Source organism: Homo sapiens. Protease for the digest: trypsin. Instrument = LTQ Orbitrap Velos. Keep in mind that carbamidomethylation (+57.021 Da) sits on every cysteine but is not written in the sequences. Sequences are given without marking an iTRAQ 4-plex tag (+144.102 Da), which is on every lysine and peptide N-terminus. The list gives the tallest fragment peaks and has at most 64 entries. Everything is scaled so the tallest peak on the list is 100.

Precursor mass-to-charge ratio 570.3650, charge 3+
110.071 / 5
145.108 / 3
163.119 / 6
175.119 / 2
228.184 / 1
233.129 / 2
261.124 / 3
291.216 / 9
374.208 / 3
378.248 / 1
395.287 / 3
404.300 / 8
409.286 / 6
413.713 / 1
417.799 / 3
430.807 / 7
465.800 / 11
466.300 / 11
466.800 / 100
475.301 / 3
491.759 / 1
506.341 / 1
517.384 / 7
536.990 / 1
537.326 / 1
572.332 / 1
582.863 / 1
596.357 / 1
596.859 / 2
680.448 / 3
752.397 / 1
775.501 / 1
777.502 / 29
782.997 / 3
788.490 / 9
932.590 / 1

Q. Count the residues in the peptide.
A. 9 residues long.

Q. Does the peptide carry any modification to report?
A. The answer is no.

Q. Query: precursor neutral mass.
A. (m/z − 1.00728) × 3 = 1708.073 Da.

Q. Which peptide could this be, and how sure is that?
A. KKQDPYLLK [99%]

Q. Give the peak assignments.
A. {"b4(2+)": 466.800, "y5": 777.502, "y1": 291.216, "y2": 404.300, "y3": 517.384, "b3(2+)": 409.286, "y4": 680.448, "internal PY": 261.124, "intact tag": 145.108, "internal PYL": 374.208, "internal PY-CO": 233.129, "b6(2+)": 596.859, "b4": 932.590}

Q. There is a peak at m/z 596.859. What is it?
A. The peak at m/z 596.859 belongs to b6(2+), i.e. the first 6 residues (KKQDPY), charge 2+.

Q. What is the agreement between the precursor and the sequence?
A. The theoretical value, m/z 570.3651, yields a relative error of -0.2 ppm.

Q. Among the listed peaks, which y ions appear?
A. y1, y2, y3, y4 and y5.

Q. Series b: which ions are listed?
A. b3, b4 and b6.